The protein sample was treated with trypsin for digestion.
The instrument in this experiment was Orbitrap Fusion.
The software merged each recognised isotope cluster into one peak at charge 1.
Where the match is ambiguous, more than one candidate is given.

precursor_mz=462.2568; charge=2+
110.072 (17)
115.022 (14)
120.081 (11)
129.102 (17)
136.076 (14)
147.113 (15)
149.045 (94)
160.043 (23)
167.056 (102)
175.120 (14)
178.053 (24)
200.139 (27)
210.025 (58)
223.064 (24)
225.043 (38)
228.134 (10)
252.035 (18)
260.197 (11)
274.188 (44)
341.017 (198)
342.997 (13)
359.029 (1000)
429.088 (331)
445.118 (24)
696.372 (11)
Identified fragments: 175.12 y1 +R, 274.19 y2 +V, 696.37 y6, 228.13 b2 +NL, 200.14 a2, 110.07 imm(H)
Match: NLAHVDVR (90%)
Formula: C39H66N14O12; Calculated mass: 922.4985 Da; Precursor error: +0.6 ppm; Bond coverage: 3 of 7; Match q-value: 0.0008; Residues the ladder does not order: N1-L2, A3-D6